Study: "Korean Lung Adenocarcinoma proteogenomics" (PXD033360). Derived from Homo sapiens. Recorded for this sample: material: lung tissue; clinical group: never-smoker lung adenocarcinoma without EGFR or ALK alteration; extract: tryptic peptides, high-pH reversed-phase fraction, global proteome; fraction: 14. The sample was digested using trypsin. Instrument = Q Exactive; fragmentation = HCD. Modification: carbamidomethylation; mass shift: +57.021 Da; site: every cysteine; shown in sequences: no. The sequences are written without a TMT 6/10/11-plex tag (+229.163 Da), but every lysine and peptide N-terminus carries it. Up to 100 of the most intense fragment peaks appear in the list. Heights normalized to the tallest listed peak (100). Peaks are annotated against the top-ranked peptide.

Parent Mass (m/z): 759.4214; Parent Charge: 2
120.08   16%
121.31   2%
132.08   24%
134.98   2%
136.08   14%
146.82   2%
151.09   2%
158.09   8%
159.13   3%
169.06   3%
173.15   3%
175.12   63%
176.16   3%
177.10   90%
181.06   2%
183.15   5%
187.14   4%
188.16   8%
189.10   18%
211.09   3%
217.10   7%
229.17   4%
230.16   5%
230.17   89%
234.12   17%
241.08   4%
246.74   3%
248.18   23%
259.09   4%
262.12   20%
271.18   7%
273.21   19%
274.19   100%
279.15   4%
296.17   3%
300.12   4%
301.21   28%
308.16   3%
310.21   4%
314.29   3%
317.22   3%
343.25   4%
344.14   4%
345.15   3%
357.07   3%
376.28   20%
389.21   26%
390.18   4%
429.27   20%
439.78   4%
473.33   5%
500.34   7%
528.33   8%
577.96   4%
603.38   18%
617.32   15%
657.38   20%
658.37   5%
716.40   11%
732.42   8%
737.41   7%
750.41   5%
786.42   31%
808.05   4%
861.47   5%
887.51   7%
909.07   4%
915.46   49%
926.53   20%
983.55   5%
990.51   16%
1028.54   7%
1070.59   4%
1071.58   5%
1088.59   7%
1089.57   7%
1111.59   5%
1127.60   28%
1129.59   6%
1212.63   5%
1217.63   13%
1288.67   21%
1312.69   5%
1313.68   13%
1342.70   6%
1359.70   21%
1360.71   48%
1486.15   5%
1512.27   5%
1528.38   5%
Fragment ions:
175.12,y1 +R
603.38,y5
732.42,y6 +E
861.47,y7 +Q[Deamidated]
990.51,y8 +E
1089.57,y9 +V
1217.63,y10 +Q
301.21,b1 +A
429.27,b2 +Q
528.33,b3 +V
657.38,b4 +E
786.42,b5 +Q[Deamidated]
915.46,b6 +E
1028.54,b7 +L
1129.59,b8 +T
158.09,y1-NH3
271.18,y2-NH3
1111.59,b8-H2O
1212.63,b9-H2O
273.21,a1
500.34,a3
750.41,precursor-H2O²⁺
230.17,intact tag
Possible sequences:
- AQVEQ[Deamidated]ELTTLR	99%
Molecular formula: C62[13C]4H113N16[15N]O23
Calculated monoisotopic mass: 1516.8300 Da
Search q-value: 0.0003
Source protein: Plectin (PLEC, Q15149)
Residues: 2319-2329
Species: Homo sapiens
Observed mass: 1516.828 Da